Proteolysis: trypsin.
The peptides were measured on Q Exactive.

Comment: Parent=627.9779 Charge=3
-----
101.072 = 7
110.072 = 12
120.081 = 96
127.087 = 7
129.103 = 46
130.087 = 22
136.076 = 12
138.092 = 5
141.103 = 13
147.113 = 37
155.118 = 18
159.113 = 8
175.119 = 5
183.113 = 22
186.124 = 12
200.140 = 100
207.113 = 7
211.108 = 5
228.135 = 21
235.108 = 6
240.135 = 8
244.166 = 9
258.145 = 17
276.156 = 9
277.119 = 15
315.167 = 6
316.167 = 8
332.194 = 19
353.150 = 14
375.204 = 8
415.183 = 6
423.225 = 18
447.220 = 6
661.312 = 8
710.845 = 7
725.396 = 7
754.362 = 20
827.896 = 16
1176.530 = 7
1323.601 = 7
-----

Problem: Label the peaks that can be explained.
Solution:
| m/z | ion |
|---|---|
| 147.113 | y1 +K |
| 138.092 | y2 2+ +Q |
| 332.194 | y3 +G |
| 447.220 | y4 +D |
| 661.312 | y12 2+ |
| 710.845 | y13 2+ +V |
| 754.362 | y14 2+ +S |
| 827.896 | y15 2+ +F |
| 228.135 | b2 +NL |
| 375.204 | b3 +F |
| 129.103 | y1-H2O |
| 130.087 | y1-NH3 |
| 258.145 | y2-NH3 |
| 315.167 | y3-NH3 |
| 211.108 | b2-NH3 |
| 200.140 | a2 |
| 207.113 | FS-CO internal |
| 235.108 | FS internal |
| 101.072 | imm. Q |
| 120.081 | imm. F |
| 136.076 | imm. Y |

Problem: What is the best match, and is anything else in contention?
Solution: NLFSVSYRGPANEDGQK
Reliability: confident, 99%
Also possible: -

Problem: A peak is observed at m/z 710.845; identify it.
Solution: m/z 710.845: y13 2+, the last 13 residues (VSYRGPANEDGQK), charge 2+.